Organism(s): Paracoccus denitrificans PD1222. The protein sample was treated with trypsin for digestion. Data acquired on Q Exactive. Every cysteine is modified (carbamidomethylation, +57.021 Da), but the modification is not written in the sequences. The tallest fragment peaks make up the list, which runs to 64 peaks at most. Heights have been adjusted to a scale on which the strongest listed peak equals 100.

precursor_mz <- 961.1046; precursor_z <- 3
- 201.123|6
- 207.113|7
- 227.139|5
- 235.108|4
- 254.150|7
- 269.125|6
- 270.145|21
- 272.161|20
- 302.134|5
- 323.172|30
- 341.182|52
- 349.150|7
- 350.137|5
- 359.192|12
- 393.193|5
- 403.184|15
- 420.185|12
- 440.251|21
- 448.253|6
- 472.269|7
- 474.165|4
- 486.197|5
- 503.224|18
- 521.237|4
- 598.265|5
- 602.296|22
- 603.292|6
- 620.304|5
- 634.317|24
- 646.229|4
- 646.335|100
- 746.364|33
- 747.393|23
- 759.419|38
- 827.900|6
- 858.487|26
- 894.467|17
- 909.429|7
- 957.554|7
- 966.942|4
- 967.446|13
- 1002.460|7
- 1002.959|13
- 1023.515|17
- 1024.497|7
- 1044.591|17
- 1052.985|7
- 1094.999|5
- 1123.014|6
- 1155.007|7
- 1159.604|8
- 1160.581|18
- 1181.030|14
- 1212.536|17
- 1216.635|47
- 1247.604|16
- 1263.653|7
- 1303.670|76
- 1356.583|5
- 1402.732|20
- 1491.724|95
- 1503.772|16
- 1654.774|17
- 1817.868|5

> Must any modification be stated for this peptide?
Yes, this peptide carries oxidation on M8.

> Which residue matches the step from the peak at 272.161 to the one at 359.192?
The difference is 87.031, which corresponds to serine (S), residue mass 87.032.

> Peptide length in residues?
Number of residues: 26.

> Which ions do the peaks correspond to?
448.253 (y4), 634.317 (y6 +GE), 747.393 (y7 +L), 894.467 (y8 +F), 1023.515 (y9 +E), 1160.581 (y10 +H), 1247.604 (y11 +S), 1491.724 (y13 +PF), 746.364 (y13^2+), 1654.774 (y14 +Y), 827.900 (y14^2+), 1817.868 (y15 +Y), 909.429 (y15^2+), 966.942 (y16^2+ +D), 1002.460 (y17^2+ +A), 1052.985 (y18^2+ +T), 1155.007 (y20^2+ +GM(+15.99)), 1212.536 (y21^2+ +D), 272.161 (b3 +AVT), 359.192 (b4 +S), 1123.014 (y20-CH4SO^2+), 254.150 (b3-H2O), 341.182 (b4-H2O), 440.251 (b5-H2O), 201.123 (internal VT), 302.134 (internal SVD), 350.137 (internal ADY), 403.184 (internal TSVD), 598.265 (internal PFSHE), 1002.959 (y17^2+ isotope)

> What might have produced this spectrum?
AVTSVDGM(+15.99)TADYYPFSHEFLGETATR
Match confidence: firm, 99%
Competing matches: none in contention
Further peaks fit a co-eluting peptide: SFNATVSGDSVVLPGVMSR [z=2] - 235.108 (b2), 349.150 (b3), 393.193 (y3), 420.185 (b4), 521.237 (b5), 620.304 (b6), 646.335 (y6), 759.419 (y7), 858.487 (y8), 957.554 (y9), 1044.591 (y10), 1216.635 (y12), 1303.670 (y13), 1402.732 (y14)